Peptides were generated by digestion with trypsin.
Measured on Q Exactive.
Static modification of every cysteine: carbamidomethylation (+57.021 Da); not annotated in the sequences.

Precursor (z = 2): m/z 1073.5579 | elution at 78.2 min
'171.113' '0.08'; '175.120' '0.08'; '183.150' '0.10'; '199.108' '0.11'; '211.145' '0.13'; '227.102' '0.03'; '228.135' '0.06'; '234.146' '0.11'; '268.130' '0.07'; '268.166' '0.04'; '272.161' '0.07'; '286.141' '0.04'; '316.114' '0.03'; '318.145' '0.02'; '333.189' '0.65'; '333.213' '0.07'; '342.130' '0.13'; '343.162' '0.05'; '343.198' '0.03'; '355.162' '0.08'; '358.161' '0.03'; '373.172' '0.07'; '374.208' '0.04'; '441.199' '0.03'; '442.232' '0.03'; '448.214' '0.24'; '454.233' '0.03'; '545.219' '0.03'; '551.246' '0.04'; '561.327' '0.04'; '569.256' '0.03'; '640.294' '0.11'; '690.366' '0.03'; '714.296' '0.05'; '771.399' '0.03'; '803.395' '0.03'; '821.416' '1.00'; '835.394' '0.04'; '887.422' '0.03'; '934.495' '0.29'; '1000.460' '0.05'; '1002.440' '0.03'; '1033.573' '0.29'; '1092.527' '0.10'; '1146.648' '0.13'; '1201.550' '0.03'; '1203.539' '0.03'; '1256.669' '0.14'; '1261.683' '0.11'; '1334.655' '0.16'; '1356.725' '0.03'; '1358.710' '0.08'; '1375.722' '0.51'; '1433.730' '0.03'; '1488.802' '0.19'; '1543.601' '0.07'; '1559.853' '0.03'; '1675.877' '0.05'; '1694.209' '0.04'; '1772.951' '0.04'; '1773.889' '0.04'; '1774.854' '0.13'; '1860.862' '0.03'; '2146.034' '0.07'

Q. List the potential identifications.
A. TGIAEDAINDIVLPYIN(+0.98)SAR
Estimated confidence: almost certain
Not ruled out: none in contention

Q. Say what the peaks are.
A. GI internal = 171.11 | y1 = 175.12 | LP-CO internal = 183.15 | LP internal = 211.15 | IN internal = 228.14 | b3 = 272.16 | AED internal = 316.11 | y3 = 333.19 | IND internal = 343.16 | b4 = 343.20 | LPY internal = 374.21 | NDIV internal = 442.23 | y4 = 448.21 | b5-H2O = 454.23 | b6-H2O = 569.26 | b7-H2O = 640.29 | b8 = 771.40 | y7-H2O = 803.40 | y7 = 821.42 | y8 = 934.50 | b10 = 1000.46 | y9 = 1033.57 | y10 = 1146.65 | y11 = 1261.68 | y12-NH3 = 1358.71 | y12 = 1375.72 | y13 = 1488.80 | y14 = 1559.85

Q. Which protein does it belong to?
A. Dipeptidase (FUT82_00965, A0A0B7H1H7, Treponema phagedenis), residues 126 to 145.

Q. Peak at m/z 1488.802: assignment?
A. The ion y13 gives the peak at m/z 1488.802; it corresponds to the last 13 residues (INDIVLPYINSAR), charge 1+.

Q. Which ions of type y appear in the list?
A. y1, y3, y4, y7, y8, y9, y10, y11, y12, y13 and y14.

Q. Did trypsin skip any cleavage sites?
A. No missed sites.